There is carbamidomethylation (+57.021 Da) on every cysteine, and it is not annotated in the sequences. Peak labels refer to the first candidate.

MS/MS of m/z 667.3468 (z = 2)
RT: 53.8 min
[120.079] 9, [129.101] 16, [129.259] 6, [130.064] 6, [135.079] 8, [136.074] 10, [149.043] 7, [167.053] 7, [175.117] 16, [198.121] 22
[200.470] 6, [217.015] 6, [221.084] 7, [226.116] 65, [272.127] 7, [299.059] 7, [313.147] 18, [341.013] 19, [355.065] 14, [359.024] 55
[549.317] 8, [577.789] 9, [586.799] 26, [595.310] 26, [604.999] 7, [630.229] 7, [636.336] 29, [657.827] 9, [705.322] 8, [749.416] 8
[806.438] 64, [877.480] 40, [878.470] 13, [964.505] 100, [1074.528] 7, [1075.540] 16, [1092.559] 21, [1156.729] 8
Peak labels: y1 175.117; y5 636.336; y6 749.416; y7 806.438; y8 877.480; y9 964.505; y10 1092.559; y11++ 595.310; y2-NH3 272.127; y10-NH3 1075.540; y11-NH3++ 586.799; PQ-CO internal 198.121; PQ internal 226.116; SPQ internal 313.147; Imm-F 120.079
Proposed peptide: GSPQSAGLSFLNR [0.99]
Theoretical neutral mass: 1332.6786 Da
Error: +0.3 ppm
Backbone bonds with an ion: 8 of 12
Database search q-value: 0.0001
Observed mass: 1332.679 Da

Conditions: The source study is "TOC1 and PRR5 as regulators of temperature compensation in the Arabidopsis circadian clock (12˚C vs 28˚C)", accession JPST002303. Sample species: Arabidopsis thaliana. Protease used: trypsin. MS instrument: Orbitrap Exploris 480 | fragmentation: HCD.